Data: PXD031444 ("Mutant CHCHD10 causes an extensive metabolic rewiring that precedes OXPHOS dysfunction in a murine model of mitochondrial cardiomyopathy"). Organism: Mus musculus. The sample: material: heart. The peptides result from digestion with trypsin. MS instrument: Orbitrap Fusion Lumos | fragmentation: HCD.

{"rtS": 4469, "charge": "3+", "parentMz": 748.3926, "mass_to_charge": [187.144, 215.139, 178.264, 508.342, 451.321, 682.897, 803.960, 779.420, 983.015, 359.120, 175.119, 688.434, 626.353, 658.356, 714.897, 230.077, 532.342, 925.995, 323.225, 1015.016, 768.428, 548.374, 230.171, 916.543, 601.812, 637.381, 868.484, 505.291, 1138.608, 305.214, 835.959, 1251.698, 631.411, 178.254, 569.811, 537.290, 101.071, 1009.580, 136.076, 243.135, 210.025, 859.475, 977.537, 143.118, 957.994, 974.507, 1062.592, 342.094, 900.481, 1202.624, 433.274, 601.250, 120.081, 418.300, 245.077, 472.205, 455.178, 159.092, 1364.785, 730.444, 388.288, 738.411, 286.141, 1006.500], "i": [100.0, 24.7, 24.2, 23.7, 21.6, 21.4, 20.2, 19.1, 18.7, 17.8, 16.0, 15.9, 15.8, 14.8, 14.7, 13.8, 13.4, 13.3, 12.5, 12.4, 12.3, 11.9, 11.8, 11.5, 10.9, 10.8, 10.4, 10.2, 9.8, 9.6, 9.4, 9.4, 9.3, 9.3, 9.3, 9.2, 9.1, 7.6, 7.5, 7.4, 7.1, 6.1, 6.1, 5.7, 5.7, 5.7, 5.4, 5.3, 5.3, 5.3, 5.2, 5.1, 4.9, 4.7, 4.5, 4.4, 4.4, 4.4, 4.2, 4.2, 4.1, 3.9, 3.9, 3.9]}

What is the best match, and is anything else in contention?
#1 TLNDELEIIEGM(ox)K(tmtpro)FDR, probability 99%

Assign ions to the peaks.
a2: 187.144
b2: 215.139
y9-CH4SO²⁺: 682.897
y11-CH4SO²⁺: 803.960
y10²⁺: 779.420
y14-CH4SO²⁺: 983.015
NDE internal: 359.120
y1: 175.119
y8-CH4SO²⁺: 626.353
y8²⁺: 658.356
y9²⁺: 714.897
y13-CH4SO²⁺: 925.995
y14²⁺: 1015.016
y7²⁺: 601.812
y12-CH4SO²⁺: 868.484
y6-CH4SO²⁺: 505.291
tag ion: 305.214
y11²⁺: 835.959
y8-CH4SO: 1251.698
y7-CH4SO²⁺: 569.811
y6²⁺: 537.290
y6-CH4SO: 1009.580
y13²⁺: 957.994
y12²⁺: 900.481
y7: 1202.624
immonium F: 120.081
LNDE internal: 472.205
y9-CH4SO: 1364.785
y14-NH3²⁺: 1006.500

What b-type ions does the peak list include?
b2.